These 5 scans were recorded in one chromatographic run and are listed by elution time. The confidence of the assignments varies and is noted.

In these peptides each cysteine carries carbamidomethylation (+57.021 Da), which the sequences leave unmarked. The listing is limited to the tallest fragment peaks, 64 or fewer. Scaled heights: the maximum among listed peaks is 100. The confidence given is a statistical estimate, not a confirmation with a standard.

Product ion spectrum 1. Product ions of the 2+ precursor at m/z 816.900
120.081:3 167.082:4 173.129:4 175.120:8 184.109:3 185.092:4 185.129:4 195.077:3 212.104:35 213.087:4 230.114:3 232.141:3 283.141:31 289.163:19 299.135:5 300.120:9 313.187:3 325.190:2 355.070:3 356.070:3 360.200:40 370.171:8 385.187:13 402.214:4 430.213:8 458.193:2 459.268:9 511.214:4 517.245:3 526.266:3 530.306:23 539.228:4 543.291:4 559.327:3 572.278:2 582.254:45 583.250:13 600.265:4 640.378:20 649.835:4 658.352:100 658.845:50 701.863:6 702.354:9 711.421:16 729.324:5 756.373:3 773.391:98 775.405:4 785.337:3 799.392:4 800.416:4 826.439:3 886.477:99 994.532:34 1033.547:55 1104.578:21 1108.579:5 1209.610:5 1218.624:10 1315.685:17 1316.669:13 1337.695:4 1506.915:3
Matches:
1. ETSPNAFLNQ[+0.9840]AVAGGR, leaning
2. ETSPNAFLN[+0.9840]QAVAGGR, doubtful
The peaks do not settle the modification site.
Observed mass: 1631.785 Da
Annotated peaks (first sequence): 175.120: y1+, 232.141: y2+, 289.163: y3+, 360.200: y4+, 459.268: y5+, 530.306: y6+, 773.391: y8+, 886.477: y9+, 1033.547: y10+, 1104.578: y11+, 1218.624: y12+, 1315.685: y13+, 658.352: y13++, 701.863: y14++, 600.265: b6+, 756.373: y8-NH3+, 649.835: y13-NH3++, 213.087: b2-H2O+, 300.120: b3-H2O+, 511.214: b5-H2O+, 582.254: b6-H2O+, 729.324: b7-H2O+, 167.082: internal SP-H2O, 184.109: internal PN-CO, 185.092: internal SP, 212.104: internal PN, 283.141: internal PNA, 299.135: internal SPN, 370.171: internal SPNA, 430.213: internal PNAF, 543.291: internal PNAFL, 120.081: imm(F)

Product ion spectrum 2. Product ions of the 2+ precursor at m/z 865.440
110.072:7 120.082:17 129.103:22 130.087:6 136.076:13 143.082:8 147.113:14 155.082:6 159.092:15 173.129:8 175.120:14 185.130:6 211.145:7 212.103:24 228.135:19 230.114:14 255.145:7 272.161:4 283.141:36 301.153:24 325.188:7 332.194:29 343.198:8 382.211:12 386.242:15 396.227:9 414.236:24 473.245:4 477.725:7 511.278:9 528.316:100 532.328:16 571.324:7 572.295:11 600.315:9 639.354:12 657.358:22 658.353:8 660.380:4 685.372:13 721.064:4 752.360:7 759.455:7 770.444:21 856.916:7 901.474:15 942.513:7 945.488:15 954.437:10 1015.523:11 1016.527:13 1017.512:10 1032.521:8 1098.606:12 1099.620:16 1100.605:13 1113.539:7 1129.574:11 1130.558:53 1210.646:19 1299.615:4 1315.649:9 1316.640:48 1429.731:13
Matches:
1. AASALWNN[+0.9840]MLEPVGQK, tentative
2. AASALWN[+0.9840]NMLEPVGQK, tentative
The peaks do not settle the modification site.
Observed mass: 1728.865 Da
Annotated peaks (first sequence): 147.113: y1+, 332.194: y3+, 528.316: y5+, 657.358: y6+, 770.444: y7+, 901.474: y8+, 1130.558: y10+, 1316.640: y11+, 1429.731: y12+, 143.082: b2+, 230.114: b3+, 301.153: b4+, 414.236: b5+, 600.315: b6+, 1299.615: b12+, 129.103: y1-H2O+, 130.087: y1-NH3+, 639.354: y6-H2O+, 1113.539: y10-NH3+, 212.103: b3-H2O+, 283.141: b4-H2O+, 396.227: b5-H2O+, 386.242: a5+, 856.916: parent-NH3++, 185.130: internal AL, 272.161: internal SAL, 343.198: internal ASAL, 382.211: internal PVGQ, 159.092: imm(W)

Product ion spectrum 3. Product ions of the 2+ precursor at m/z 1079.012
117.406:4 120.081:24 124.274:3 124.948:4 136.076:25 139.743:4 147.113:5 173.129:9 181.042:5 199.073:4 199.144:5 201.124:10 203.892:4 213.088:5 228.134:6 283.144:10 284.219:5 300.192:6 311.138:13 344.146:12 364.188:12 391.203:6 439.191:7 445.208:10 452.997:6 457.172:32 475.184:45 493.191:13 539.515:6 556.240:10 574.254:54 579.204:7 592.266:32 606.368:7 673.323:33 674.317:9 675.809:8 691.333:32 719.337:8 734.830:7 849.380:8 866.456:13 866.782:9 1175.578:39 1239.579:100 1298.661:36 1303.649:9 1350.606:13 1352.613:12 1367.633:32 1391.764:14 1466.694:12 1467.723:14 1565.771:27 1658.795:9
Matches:
1. EDFTVVVQPFFENVDM[+15.9949]PK, fairly confident
Formula: C99H145N21O31S
Share of listed intensity explained: 61%
Observed mass: 2156.009 Da
Annotated peaks: 147.113: y1+, 391.203: y3+, 719.337: y6+, 1239.579: y10+, 1367.633: y11+, 1466.694: y12+, 1565.771: y13+, 493.191: b4+, 592.266: b5+, 691.333: b6+, 1175.578: y10-CH4SO+, 1350.606: y11-NH3+, 675.809: y11-NH3++, 475.184: b4-H2O+, 574.254: b5-H2O+, 673.323: b6-H2O+, 173.129: internal TV-CO, 199.144: internal VV, 201.124: internal TV, 228.134: internal VQ, 300.192: internal TVV, 120.081: imm(F)

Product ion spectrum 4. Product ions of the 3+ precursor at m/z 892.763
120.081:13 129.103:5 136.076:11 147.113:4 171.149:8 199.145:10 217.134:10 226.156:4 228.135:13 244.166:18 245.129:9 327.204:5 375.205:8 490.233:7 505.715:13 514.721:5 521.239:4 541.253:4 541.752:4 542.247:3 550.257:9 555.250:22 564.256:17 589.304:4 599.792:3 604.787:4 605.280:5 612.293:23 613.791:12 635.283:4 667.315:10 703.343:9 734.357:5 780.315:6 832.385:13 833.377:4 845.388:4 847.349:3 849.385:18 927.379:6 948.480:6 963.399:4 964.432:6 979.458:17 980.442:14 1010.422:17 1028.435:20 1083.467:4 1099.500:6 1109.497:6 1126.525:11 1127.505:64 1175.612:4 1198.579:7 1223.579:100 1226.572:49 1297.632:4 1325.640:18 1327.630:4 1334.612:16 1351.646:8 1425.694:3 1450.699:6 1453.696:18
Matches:
1. YDTREDFTVVVQPFFENVDMPK, confident
Formula: C122H178N28O38S
Share of listed intensity explained: 85%
Observed mass: 2675.267 Da
Annotated peaks: 147.113: y1+, 244.166: y2+, 375.205: y3+, 490.233: y4+, 589.304: y5+, 703.343: y6+, 832.385: y7+, 979.458: y8+, 1126.525: y9+, 1223.579: y10+, 612.293: y10++, 1351.646: y11+, 1450.699: y12+, 780.315: b6+, 927.379: b7+, 1028.435: b8+, 514.721: b8++, 1127.505: b9+, 564.256: b9++, 1226.572: b10+, 613.791: b10++, 1325.640: b11+, 1453.696: b12+, 129.103: y1-H2O+, 226.156: y2-H2O+, 1334.612: y11-NH3+, 667.315: y11-H2O++, 1010.422: b8-H2O+, 505.715: b8-H2O++, 1109.497: b9-H2O+, 555.250: b9-H2O++, 604.787: b10-H2O++, 605.280: b10-NH3++, 1198.579: a10+, 171.149: internal VV-CO, 199.145: internal VV, 217.134: internal PF-CO, 228.135: internal VQ, 245.129: internal PF, 327.204: internal VVQ, 521.239: internal PFFE, 635.283: internal PFFEN, 734.357: internal PFFENV, 120.081: imm(F), 136.076: imm(Y)

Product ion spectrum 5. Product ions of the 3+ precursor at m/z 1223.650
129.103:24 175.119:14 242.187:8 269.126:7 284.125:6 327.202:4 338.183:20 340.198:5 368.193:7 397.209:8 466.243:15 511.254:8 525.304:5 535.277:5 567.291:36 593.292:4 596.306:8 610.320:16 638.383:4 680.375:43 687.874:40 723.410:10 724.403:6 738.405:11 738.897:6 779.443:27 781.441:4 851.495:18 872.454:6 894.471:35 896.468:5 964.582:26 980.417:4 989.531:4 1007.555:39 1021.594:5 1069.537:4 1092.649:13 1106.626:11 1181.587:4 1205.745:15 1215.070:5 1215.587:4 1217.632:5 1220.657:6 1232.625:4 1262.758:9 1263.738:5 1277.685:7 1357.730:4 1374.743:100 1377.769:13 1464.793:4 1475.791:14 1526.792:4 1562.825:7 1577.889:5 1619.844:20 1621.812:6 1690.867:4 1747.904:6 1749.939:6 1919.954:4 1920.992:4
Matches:
1. LKPADINVIGALGDSLTAGN[+0.9840]GAGSTPGNVLDVLTQYR, leaning
2. LKPADINVIGALGDSLTAGNGAGSTPGNVLDVLTQYR with an M+1 precursor, doubtful
The extra dalton could be deamidation or an isotope peak.
Observed mass: 3667.928 Da
Annotated peaks (first sequence): 175.119: y1+, 338.183: y2+, 466.243: y3+, 567.291: y4+, 680.375: y5+, 779.443: y6+, 894.471: y7+, 1007.555: y8+, 1106.626: y9+, 1220.657: y10+, 1277.685: y11+, 1374.743: y12+, 687.874: y12++, 1475.791: y13+, 738.405: y13++, 1562.825: y14+, 1619.844: y15+, 1690.867: y16+, 1747.904: y17+, 1919.954: y19+, 242.187: b2+, 525.304: b5+, 638.383: b6+, 851.495: b8+, 964.582: b9+, 1021.594: b10+, 1092.649: b11+, 1205.745: b12+, 1262.758: b13+, 1377.769: b14+, 1464.793: b15+, 1577.889: b16+, 989.531: y8-H2O+, 1357.730: y12-NH3+, 1621.812: y33-NH3++, 724.403: b15-NH3++, 1217.632: parent-H2O+++, 269.126: internal PGN, 284.125: internal PAD, 327.202: internal INV, 368.193: internal PGNV, 397.209: internal PADI, 511.254: internal PADIN, 596.306: internal PGNVLD, 610.320: internal PADINV

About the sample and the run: Taxon: Homo sapiens. Digestion of the proteins employed trypsin. Fragmentation used: HCD.